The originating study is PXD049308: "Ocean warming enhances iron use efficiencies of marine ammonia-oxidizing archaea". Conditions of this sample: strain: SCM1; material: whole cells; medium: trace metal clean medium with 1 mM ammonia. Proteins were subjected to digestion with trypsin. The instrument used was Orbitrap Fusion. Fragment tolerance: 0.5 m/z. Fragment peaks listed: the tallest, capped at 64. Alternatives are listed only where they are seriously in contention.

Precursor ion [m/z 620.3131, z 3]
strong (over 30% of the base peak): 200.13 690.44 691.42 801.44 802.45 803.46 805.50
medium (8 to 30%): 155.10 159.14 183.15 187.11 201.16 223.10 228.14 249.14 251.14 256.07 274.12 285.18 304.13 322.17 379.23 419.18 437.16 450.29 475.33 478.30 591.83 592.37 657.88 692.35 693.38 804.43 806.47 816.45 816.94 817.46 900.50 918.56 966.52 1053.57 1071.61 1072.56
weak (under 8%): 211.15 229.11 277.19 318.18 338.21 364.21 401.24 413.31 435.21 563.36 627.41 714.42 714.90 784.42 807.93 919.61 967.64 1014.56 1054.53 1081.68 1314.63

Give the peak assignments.
338.21 → y2
475.33 → y3
801.44 → y6
401.24 → y6^2
900.50 → y7
1014.56 → y8
1071.61 → y9
1314.63 → y11
657.88 → y11^2
714.42 → y12^2
816.45 → y14^2
228.14 → b2
285.18 → b3
784.42 → y6-17
1053.57 → y9-18
211.15 → b2-17
200.13 → a2
802.45 → y6 M+1
1054.53 → y9-18 M+1

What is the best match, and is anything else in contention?
#1 NLGFLDQGNVPTQHYR, 0.99

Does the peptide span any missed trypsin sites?
There are none.

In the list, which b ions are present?
b2 and b3.